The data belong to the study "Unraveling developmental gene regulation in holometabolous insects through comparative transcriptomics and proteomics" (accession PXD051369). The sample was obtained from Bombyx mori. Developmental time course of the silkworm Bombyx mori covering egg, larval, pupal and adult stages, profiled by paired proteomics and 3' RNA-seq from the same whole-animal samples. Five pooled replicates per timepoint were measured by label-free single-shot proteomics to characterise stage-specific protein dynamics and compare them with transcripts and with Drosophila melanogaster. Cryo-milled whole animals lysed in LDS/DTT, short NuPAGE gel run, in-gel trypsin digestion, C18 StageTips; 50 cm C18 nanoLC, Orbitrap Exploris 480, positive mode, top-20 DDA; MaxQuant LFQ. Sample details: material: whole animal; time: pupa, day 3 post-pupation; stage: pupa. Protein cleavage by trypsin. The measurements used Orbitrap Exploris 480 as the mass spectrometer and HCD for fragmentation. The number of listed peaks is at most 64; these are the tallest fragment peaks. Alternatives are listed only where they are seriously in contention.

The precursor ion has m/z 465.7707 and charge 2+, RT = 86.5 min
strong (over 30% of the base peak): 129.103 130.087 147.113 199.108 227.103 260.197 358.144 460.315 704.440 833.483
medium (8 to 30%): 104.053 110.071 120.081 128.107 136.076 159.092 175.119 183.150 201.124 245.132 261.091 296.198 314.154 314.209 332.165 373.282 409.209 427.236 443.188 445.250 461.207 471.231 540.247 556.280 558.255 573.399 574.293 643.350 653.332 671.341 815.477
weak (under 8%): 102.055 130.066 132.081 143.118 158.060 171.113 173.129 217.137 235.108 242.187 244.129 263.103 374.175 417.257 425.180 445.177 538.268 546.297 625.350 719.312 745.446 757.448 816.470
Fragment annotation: 147.113 -> y1 +K | 260.197 -> y2 +I | 373.282 -> y3 +L | 460.315 -> y4 +S | 573.399 -> y5 +I | 704.440 -> y6 +M | 833.483 -> y7 +E | 227.103 -> b2 +PE | 358.144 -> b3 +M | 471.231 -> b4 +I | 558.255 -> b5 +S | 671.341 -> b6 +L | 129.103 -> y1-H2O | 130.087 -> y1-NH3 | 242.187 -> y2-H2O | 815.477 -> y7-H2O | 540.247 -> b5-H2O | 653.332 -> b6-H2O | 199.108 -> a2 | 643.350 -> a6 | 173.129 -> internal IS-CO | 201.124 -> internal IS | 217.137 -> internal MI-CO | 245.132 -> internal MI | 261.091 -> internal EM | 296.198 -> internal ISL-H2O | 314.154 -> internal MIS-H2O | 314.209 -> internal ISL | 332.165 -> internal MIS | 374.175 -> internal EMI | 445.250 -> internal MISL | 461.207 -> internal EMIS | 102.055 -> imm(E) | 104.053 -> imm(M)
Putative peptide: PEMISLIK
Estimated probability: 99%
Matched intensity: 78%
Backbone bonds with an ion: 7 of 7
Protein match: glutaryl-CoA dehydrogenase (ETF) (A0A8R2AUB7)
Taxon: Bombyx mori
Termini: one end was not made by the enzyme
Order not fixed by the main ion series: none